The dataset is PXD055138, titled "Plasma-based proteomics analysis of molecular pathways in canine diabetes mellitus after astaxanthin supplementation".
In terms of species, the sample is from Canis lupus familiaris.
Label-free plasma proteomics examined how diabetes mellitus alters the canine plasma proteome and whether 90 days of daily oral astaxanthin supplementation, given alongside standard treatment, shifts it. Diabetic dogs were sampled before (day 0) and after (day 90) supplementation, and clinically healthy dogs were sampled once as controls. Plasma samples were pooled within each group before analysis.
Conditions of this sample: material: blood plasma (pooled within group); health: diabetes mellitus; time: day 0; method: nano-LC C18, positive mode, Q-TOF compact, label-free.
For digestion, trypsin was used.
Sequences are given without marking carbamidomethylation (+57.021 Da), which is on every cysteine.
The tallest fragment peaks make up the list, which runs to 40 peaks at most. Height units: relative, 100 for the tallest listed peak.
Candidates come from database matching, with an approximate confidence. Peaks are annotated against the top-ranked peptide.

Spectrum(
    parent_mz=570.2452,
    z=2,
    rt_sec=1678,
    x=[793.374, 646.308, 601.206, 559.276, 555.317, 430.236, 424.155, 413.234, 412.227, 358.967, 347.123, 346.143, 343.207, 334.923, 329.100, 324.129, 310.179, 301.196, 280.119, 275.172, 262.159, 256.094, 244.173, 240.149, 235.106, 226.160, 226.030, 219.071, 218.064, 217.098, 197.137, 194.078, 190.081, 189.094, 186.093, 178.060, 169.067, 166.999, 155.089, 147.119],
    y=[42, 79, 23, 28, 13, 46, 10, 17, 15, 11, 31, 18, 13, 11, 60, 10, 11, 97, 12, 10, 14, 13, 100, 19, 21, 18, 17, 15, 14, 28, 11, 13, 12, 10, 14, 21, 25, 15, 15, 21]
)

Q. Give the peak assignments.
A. y1 = 147.119; b2-H2O = 169.067; internal-FS-H2O = 217.098; internal-GC = 218.064; y2-H2O = 226.160; internal-FS = 235.106; y2 = 244.173; y3 = 301.196; b3-H2O = 329.100; y4-H2O = 412.227; y4 = 430.236; y5 = 559.276; y6 = 646.308; y7 = 793.374

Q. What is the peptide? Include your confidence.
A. EGCFSEEGPK
How sure: confident, 99%
Other contenders: none found

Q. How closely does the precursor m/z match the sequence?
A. +13.8 ppm, based on a calculated m/z of 570.2373.

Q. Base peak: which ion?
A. m/z 244.173 is identified as y2, representing the last 2 residues (PK), charge 1+.

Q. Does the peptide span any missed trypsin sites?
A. None.